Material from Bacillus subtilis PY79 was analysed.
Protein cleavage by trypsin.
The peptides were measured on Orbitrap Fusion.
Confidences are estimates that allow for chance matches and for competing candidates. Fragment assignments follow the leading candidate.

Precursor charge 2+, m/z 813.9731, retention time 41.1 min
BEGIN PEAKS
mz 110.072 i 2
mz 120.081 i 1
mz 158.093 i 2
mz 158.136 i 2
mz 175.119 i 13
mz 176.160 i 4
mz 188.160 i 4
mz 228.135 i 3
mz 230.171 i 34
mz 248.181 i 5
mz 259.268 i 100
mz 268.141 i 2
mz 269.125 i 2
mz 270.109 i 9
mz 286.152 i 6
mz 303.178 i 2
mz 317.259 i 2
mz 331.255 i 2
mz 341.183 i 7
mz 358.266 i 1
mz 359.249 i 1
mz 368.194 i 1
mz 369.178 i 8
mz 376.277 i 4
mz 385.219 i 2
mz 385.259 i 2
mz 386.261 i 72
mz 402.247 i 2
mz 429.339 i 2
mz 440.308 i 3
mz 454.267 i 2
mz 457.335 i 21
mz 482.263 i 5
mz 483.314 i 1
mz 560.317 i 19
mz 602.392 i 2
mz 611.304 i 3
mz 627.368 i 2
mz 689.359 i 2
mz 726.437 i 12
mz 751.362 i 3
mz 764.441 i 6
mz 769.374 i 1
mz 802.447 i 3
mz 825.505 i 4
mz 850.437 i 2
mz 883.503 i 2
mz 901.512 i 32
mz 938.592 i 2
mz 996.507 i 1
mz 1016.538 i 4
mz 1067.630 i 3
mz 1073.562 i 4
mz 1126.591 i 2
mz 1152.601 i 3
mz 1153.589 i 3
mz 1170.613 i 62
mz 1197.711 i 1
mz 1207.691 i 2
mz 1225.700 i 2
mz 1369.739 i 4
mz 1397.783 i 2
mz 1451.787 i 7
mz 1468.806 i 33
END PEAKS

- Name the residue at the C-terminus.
  Arginine, R.

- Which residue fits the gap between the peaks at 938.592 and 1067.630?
  A difference of 129.038 is observed; it matches glutamate (E), residue mass 129.043.

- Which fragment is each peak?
  175.119: y1; 303.178: y2; 402.247: y3; 560.317: y5; 689.359: y6; 802.447: y7; 901.512: y8; 1016.538: y9; 1073.562: y10; 1170.613: y11; 764.441: y12^2; 457.335: b2; 726.437: b5; 825.505: b6; 938.592: b7; 1067.630: b8; 1225.700: b10; 158.093: y1-NH3; 286.152: y2-NH3; 385.219: y3-NH3; 883.503: y8-H2O; 1152.601: y11-H2O; 1153.589: y11-NH3; 440.308: b2-NH3; 1207.691: b10-H2O; 429.339: a2; 1197.711: a10; 270.109: internal-PGD; 369.178: internal-PGDV; 482.263: internal-PGDVL; 611.304: internal-PGDVLE; 627.368: internal-K(+229.16)PGD; 230.171: tag ion

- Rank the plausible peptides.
  #1 VK(+229.16)PGDVLEGTVQR | confident

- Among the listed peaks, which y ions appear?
  y1, y2, y3, y5, y6, y7, y8, y9, y10, y11 and y12.

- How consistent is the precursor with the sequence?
  The calculated m/z is 813.9725, so the error is +0.8 ppm.

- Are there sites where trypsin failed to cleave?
  Missed cleavages: none.